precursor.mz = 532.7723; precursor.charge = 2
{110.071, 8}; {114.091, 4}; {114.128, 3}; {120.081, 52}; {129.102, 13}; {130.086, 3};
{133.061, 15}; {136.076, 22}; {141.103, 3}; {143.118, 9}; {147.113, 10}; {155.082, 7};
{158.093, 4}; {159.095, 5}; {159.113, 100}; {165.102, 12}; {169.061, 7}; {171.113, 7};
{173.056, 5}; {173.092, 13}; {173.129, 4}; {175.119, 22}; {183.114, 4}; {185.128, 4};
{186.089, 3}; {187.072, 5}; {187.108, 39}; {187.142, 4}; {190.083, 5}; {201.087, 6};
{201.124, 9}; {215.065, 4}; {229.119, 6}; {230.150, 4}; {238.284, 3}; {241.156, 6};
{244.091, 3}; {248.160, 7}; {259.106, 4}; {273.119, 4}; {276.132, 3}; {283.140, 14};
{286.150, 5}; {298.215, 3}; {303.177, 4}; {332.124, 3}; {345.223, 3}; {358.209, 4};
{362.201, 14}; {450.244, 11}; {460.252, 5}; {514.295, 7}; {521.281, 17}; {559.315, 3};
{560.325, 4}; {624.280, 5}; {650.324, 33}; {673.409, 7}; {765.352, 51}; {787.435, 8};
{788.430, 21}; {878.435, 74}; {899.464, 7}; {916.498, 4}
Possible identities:
1. SVLDEAFQR, confident
Monoisotopic mass: 1063.5298 Da
Error: +0.2 ppm
Source protein: Beta-hexosaminidase subunit alpha (HEXA, P06865)
Species: Homo sapiens
Neutral mass: 1063.530 Da
Residues whose order the peaks leave open: S1-V2
Labelled peaks:
{110.071, 8} unknown; {114.091, 4} unknown; {114.128, 3} unknown; {120.081, 52} imm. F; {129.102, 13} unknown; {130.086, 3} unknown;
{133.061, 15} unknown; {136.076, 22} unknown; {141.103, 3} unknown; {143.118, 9} unknown; {147.113, 10} unknown; {155.082, 7} unknown;
{158.093, 4} y1-NH3; {159.095, 5} unknown; {159.113, 100} a2; {165.102, 12} unknown; {169.061, 7} unknown; {171.113, 7} unknown;
{173.056, 5} unknown; {173.092, 13} internal-EA-CO; {173.129, 4} unknown; {175.119, 22} y1; {183.114, 4} unknown; {185.128, 4} unknown;
{186.089, 3} unknown; {187.072, 5} unknown; {187.108, 39} b2; {187.142, 4} unknown; {190.083, 5} unknown; {201.087, 6} internal-EA;
{201.124, 9} internal-LD-CO; {215.065, 4} unknown; {229.119, 6} internal-LD; {230.150, 4} unknown; {238.284, 3} unknown; {241.156, 6} unknown;
{244.091, 3} unknown; {248.160, 7} unknown; {259.106, 4} unknown; {273.119, 4} unknown; {276.132, 3} internal-FQ; {283.140, 14} unknown;
{286.150, 5} y2-NH3; {298.215, 3} unknown; {303.177, 4} y2; {332.124, 3} unknown; {345.223, 3} unknown; {358.209, 4} unknown;
{362.201, 14} unknown; {450.244, 11} y3; {460.252, 5} unknown; {514.295, 7} unknown; {521.281, 17} y4; {559.315, 3} unknown;
{560.325, 4} unknown; {624.280, 5} unknown; {650.324, 33} y5; {673.409, 7} unknown; {765.352, 51} y6; {787.435, 8} unknown;
{788.430, 21} unknown; {878.435, 74} y7; {899.464, 7} unknown; {916.498, 4} unknown

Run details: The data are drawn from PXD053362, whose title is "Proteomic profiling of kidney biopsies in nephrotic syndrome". Sample from Homo sapiens. Sample conditions: material: laser-microdissected kidney biopsy tissue (FFPE); clinical group: idiopathic nephrotic syndrome. The proteins were cleaved with trypsin. Mass spectrometer Orbitrap Exploris 480, fragmentation HCD.